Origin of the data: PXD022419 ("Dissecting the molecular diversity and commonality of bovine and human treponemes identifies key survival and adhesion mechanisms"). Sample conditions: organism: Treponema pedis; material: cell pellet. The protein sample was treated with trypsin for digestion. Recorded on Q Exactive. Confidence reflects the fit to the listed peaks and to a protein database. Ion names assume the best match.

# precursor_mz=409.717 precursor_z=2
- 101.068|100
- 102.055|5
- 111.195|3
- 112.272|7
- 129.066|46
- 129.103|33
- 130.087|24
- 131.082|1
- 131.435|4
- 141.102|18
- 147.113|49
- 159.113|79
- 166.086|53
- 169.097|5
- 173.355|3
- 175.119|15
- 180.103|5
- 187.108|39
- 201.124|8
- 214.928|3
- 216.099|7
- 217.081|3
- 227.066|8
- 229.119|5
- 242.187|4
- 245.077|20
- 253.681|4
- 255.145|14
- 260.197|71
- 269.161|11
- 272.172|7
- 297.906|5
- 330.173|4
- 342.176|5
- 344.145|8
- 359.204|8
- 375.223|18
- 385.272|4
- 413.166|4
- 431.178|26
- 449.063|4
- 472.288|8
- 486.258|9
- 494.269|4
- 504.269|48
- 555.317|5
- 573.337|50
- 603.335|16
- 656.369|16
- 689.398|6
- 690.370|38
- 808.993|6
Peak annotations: 147.113: y(1); 260.197: y(2); 375.223: y(3); 504.269: y(4); 603.335: y(5); 690.370: y(6); 129.066: b(2); 216.099: b(3); 129.103: y(1)-H2O; 130.087: y(1)-NH3; 242.187: y(2)-H2O; 486.258: y(4)-H2O; 344.145: int VED; 431.178: int SVED; 102.055: E immonium
Sequences that fit:
1) GASVEDIK (prob. 99%)
Modified residues: none | Formula: C34H59N9O14 | Matched intensity: 42% | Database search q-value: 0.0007 | Source protein: Deoxyribose-phosphate aldolase (deoC, S5ZSM3) | Residues: 162-169 | Observed mass: 817.419 Da